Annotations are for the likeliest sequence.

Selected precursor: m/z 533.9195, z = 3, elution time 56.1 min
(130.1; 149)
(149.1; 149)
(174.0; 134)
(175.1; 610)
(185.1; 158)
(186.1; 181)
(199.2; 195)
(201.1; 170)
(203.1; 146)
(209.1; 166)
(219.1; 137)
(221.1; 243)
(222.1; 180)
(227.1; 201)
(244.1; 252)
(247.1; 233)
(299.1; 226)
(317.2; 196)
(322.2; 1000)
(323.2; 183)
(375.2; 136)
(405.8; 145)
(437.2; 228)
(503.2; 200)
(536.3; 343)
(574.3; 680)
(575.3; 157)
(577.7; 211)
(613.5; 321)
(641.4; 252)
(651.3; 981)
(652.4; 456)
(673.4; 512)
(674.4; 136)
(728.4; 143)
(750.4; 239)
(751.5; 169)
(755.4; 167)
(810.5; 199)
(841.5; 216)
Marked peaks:
- y1, 175.1
- y5, 503.2
- y6, 574.3
- y7, 673.4
- y8, 810.5
- y8++, 405.8
- y12++, 577.7
- y13++, 613.5
- b2, 247.1
- b3, 375.2
- a2, 219.1
- y6 iso1, 575.3
- y7 iso1, 674.4
Proposed sequence: MDQASADAHVASALGR, probability 0.99
Mods: none | Theoretical neutral mass: 1598.7471 Da | Backbone bonds with an ion: 8 of 15 | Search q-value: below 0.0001 | From protein: 3-hydroxyacyl-CoA dehydrogenase (AB1Y20_015011, A0AB34JVU8) | Residues: 81-96 | Protein's organism: Prymnesium parvum

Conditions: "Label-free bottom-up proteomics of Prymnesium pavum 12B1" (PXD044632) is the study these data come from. The sample derives from Prymnesium parvum. Sample conditions: strain: 12B1; material: lyophilized cell pellet; extract: tryptic peptides (urea/SDS lysate). For digestion, trypsin was used. For these measurements the instrument was Orbitrap Fusion and fragmentation was done by HCD. Fragments were measured at unit resolution, so match them within 0.5 m/z.